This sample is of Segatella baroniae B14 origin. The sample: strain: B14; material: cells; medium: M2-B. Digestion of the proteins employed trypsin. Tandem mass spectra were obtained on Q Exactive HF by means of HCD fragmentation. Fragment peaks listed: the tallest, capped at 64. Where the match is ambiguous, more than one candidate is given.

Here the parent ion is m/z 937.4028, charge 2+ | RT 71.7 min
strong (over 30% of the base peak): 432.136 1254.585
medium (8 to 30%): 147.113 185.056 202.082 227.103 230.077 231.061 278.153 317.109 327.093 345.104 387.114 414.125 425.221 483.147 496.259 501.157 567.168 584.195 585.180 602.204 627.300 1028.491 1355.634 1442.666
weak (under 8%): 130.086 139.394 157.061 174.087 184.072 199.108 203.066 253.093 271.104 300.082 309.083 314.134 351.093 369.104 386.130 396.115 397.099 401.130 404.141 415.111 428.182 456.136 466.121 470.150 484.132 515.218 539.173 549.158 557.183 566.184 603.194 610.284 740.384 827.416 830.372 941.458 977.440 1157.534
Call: DDNSSTPESNSLMAFMK (confidence 0.99)
PTMs: none; Monoisotopic mass: 1872.7870 Da; Precursor error: +2.2 ppm; Backbone bonds with an ion: 15 of 16; Source protein: Putative lipoprotein (PBR_0668, D8DZR1); Protein positions: 351-367; Species: Segatella baroniae; Precursor neutral mass: 1872.791 Da; Order taken from the database: none
Peak identities: y_1+ (147.113), y_2+ (278.153), y_3+ (425.221), y_4+ (496.259), y_5+ (627.300), y_6+ (740.384), y_7+ (827.416), y_8+ (941.458), y_9+ (1028.491), y_10+ (1157.534), y_11+ (1254.585), y_12+ (1355.634), y_13+ (1442.666), b_2+ (231.061), b_3+ (345.104), b_4+ (432.136), y_1-NH3+ (130.086), b_3-H2O+ (327.093), b_4-H2O+ (414.125), b_4-NH3+ (415.111), b_5-H2O+ (501.157), b_6-H2O+ (602.204), b_6-NH3+ (603.194), a_2+ (203.066), a_3+ (317.109), a_4+ (404.141), int(NS-CO) (174.087), int(NS-H2O) (184.072), int(TP) (199.108), int(NS) (202.082), int(PE) (227.103), int(DN) (230.077), int(PES) (314.134)